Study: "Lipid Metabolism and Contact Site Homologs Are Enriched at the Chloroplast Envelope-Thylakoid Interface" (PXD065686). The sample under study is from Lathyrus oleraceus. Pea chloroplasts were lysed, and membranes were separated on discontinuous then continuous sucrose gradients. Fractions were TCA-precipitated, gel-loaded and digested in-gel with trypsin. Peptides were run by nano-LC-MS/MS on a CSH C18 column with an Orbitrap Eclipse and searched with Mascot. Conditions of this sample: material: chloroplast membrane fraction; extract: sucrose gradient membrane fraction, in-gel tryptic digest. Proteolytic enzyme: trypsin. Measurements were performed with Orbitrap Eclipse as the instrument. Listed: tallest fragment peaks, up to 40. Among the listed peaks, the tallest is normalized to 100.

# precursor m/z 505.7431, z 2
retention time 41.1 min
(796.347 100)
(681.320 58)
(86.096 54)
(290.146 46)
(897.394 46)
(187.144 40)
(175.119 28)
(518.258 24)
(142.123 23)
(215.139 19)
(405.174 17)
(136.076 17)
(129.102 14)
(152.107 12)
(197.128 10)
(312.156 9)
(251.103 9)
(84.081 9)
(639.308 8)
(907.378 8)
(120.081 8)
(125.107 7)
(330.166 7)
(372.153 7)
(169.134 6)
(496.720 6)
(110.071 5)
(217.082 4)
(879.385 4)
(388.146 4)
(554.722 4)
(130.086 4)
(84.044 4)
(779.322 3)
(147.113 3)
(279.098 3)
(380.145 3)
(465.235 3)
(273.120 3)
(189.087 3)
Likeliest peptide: LTDYLDDR
Match confidence: very high
PTMs: none | Mass error: +0.0 ppm | Explained intensity: 80% | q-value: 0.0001 | Protein: Transmembrane protein (KIW84_076746, A0A9D4VZ21) | Precursor neutral mass: 1009.472 Da
Peak identities: y1 175.12; y2 290.15; y3 405.17; y4 518.26; y5 681.32; y6 796.35; y7 897.39; b2 215.14; b3 330.17; y2-NH3 273.12; y3-NH3 388.15; y6-NH3 779.32; y7-H2O 879.39; b2-H2O 197.13; b3-H2O 312.16; a2 187.14; TD-CO internal 189.09; TD internal 217.08; DY-CO internal 251.10; DY internal 279.10; TDY internal 380.15; immonium L/I 86.10; immonium Y 136.08